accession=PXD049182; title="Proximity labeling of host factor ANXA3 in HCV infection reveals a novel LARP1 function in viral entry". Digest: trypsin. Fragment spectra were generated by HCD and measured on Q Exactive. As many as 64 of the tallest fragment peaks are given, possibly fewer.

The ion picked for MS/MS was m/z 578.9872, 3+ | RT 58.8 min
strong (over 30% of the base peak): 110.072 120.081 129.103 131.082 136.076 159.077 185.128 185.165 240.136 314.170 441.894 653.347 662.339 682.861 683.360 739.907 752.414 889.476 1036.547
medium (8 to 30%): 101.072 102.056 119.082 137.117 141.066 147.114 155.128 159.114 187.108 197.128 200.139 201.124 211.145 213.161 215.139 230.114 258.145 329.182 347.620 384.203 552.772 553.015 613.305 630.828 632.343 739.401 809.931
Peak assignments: Imm-Q 101.072 | Imm-E 102.056 | Imm-H 110.072 | Imm-F 120.081 | a2 131.082 | b2-H2O 141.066 | b2 159.077 | int(SV-CO) 159.114 | y1 185.128 | int(VI-CO) 185.165 | int(SV) 187.108 | int(VP) 197.128 | int(PL) 211.145 | int(VI) 213.161 | int(IT) 215.139 | int(TQ) 230.114 | b3-H2O 240.136 | b3 258.145 | y2 314.170 | int(TQV) 329.182 | int(VFH) 384.203 | y10^2 632.343 | y5 653.347 | y11^2 682.861 | y11^2+i 683.360 | y12^2 739.401 | y6 752.414 | y7 889.476 | y8 1036.547
Peptide matches:
1. ASVITQVFHVPLEER(+10.01): firm
Precursor error: +3.3 ppm; Bonds covered: 10 of 14; Protein match: Vigilin (HDLBP, Q00341); Residues: 73-87; Order taken from the database: A1-S2, Q6-V7, P11-E13